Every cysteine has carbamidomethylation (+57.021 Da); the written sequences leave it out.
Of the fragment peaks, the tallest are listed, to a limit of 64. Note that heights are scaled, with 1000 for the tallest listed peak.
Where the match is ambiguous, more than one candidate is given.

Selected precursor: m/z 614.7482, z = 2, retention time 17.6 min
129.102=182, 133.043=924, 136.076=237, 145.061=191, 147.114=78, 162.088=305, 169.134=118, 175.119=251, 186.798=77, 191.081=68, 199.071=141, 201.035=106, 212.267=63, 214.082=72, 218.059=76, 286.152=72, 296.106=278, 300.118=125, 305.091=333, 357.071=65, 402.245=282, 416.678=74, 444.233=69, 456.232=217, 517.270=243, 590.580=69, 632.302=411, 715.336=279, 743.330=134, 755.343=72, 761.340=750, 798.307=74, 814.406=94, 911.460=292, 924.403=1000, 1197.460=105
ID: SGCYEDDINR 85%; else SGCYEDDLNR 15%
These differ only by I and L, which have the same mass.
Modified residues: only the fixed ones
Calculated mass: 1227.4826 Da
Backbone bonds with an ion: 7 of 9
Assigned peaks for the leading candidate: 133.04 is imm(C(cam)), 136.08 is imm(Y), 145.06 is b2, 175.12 is y1, 218.06 is GC internal, 305.09 is b3, 402.25 is y3, 517.27 is y4, 632.30 is y5, 743.33 is y6-H2O, 761.34 is y6, 924.40 is y7

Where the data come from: Sample details: organism: Plasmodium falciparum. Digestion: trypsin. The method of fragmentation was HCD.